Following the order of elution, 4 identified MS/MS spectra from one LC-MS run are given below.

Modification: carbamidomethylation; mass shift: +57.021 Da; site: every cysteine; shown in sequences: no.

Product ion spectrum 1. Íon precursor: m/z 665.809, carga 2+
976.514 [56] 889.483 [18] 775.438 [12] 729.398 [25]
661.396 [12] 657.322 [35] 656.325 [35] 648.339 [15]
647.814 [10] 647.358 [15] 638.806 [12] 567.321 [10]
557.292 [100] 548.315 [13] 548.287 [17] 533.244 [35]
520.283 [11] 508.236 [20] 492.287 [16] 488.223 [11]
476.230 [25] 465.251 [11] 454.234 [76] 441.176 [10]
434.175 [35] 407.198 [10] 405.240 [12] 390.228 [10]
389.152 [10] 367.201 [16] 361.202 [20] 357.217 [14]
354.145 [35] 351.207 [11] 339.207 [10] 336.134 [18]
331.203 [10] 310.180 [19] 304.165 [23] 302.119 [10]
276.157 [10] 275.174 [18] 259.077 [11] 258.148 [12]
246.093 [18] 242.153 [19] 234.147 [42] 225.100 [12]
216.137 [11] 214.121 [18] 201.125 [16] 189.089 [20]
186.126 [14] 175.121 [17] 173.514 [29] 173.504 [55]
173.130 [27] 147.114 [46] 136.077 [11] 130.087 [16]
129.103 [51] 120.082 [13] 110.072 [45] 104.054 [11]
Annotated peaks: 173.130: a2, 175.121: y1, 201.125: b2, 508.236: y9 2+
Match: SLDPNDNNTANR
Confidence in the match: 90%
Modified residues: none
Matched intensity: 6%
Protein: Ubiquitin-conjugating enzyme E2 1 (UBC1, P21734)
Protein's organism: Saccharomyces cerevisiae

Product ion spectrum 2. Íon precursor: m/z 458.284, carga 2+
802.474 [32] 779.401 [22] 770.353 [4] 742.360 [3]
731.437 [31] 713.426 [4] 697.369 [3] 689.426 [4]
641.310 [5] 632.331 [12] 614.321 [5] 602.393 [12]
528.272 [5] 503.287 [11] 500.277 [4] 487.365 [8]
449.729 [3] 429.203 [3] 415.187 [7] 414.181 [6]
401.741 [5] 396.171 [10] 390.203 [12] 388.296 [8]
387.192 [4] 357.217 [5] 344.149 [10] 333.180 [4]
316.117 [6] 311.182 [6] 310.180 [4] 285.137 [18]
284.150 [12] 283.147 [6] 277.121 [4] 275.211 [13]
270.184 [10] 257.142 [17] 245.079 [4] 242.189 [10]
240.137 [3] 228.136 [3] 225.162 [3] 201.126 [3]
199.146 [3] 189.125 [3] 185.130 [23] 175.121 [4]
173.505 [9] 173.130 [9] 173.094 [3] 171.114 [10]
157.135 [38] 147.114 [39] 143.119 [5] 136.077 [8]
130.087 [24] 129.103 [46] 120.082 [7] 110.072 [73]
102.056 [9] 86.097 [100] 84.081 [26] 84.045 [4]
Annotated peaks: 84.045: imm E-H2O, 84.081: imm K-NH3, 86.097: imm L/I, 102.056: imm E, 129.103: y1-H2O, 130.087: y1-NH3, 147.114: y1, 157.135: a2, 185.130: b2, 242.189: internal-LK, 245.079: internal-ED, 275.211: y2, 316.117: internal-AED, 344.149: internal-EDV, 357.217: y6-H2O 2+, 388.296: y3, 401.741: y7 2+, 415.187: internal-AEDV, 429.203: b4, 487.365: y4, 500.277: a5, 528.272: b5, 602.393: y5, 713.426: y6-H2O, 731.437: y6, 802.474: y7
Match: LAEDVLKK
Confidence in the match: 99%
Modified residues: none
Matched intensity: 59%
Protein: Mannose-1-phosphate guanyltransferase (PSA1, P41940)
Protein's organism: Saccharomyces cerevisiae
Probably co-isolated: HFELGGEK (2+, m/z 458.73): 285.137: b2, 333.180: y3, 390.203: y4, 414.181: b3, 503.287: y5, 632.331: y6, 641.310: b6, 770.353: b7, 779.401: y7

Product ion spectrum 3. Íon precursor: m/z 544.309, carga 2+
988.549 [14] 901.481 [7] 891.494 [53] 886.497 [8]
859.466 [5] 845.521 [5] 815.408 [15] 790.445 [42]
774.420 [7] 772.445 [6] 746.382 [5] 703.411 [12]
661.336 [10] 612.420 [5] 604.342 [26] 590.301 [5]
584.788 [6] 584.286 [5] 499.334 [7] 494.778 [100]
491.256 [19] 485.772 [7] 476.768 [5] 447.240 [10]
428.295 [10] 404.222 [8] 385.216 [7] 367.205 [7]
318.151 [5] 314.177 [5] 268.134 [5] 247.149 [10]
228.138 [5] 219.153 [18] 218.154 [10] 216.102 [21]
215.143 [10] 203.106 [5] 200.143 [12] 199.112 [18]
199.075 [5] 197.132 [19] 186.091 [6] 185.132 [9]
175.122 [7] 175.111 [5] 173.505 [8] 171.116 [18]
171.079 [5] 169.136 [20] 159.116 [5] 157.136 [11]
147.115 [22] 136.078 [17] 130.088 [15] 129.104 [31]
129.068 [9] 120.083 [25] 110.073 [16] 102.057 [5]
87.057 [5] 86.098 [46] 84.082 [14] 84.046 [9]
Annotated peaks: 84.046: imm E-H2O, 84.082: imm K-NH3, 86.098: imm L/I, 102.057: imm E, 129.068: internal-GA, 129.104: y1-H2O, 130.088: y1-NH3, 147.115: y1, 169.136: a2, 171.116: internal-PT-CO, 197.132: b2, 199.112: internal-PT, 216.102: internal-SGA, 367.205: b4-H2O, 385.216: b4, 404.222: y4, 485.772: y10-H2O 2+, 491.256: y5, 494.778: y10 2+, 604.342: y6, 703.411: y7, 790.445: y8, 891.494: y9, 988.549: y10
Match: VPTSVLSGAEK
Confidence in the match: 98%
Modified residues: none
Matched intensity: 62%
Protein: Myosin tail region-interacting protein MTI1 (BBC1, P47068)
Protein's organism: Saccharomyces cerevisiae

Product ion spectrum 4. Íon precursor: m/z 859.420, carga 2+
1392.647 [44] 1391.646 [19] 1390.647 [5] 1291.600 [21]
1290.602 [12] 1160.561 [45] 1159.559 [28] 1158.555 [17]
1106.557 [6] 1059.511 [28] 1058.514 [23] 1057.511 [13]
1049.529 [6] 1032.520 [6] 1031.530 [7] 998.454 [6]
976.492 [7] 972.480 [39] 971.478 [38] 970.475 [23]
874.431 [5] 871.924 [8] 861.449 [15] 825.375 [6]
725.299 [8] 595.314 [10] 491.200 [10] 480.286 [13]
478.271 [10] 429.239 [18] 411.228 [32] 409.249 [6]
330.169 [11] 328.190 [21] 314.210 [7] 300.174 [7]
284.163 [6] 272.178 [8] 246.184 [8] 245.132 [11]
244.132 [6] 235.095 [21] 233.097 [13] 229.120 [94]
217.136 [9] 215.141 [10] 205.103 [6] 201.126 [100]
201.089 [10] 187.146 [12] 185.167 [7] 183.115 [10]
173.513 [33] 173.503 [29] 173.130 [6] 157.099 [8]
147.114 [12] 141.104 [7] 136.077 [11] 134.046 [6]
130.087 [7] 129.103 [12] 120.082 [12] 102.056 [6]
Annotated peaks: 120.082: imm F, 129.103: y1-H2O, 130.087: y1-NH3, 136.077: imm Y, 147.114: y1, 201.126: a2, 229.120: b2, 246.184: y2, 314.210: internal-LVT, 328.190: b3, 409.249: y3, 411.228: b4-H2O, 429.239: b4, 480.286: y4, 491.200: internal-PFMD, 595.314: y5, 725.299: internal-PFMDAY, 970.475: y8, 1057.511: y9, 1158.555: y10, 1390.647: y12
Match: DLVTMTSPFMDAYVK
Confidence in the match: 99%
Modified residues: none
Matched intensity: 42%
Protein: Malate synthase 2 (DAL7, P21826)
Protein's organism: Saccharomyces cerevisiae

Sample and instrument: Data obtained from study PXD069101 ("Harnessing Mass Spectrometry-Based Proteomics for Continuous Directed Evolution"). The sample derives from Saccharomyces cerevisiae. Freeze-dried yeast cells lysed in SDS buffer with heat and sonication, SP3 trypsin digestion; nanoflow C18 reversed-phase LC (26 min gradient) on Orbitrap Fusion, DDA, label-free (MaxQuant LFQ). Sample details: method: nano C18 LC, Orbitrap Fusion DDA, label-free. The digestion used trypsin. Fragment ions were generated by HCD.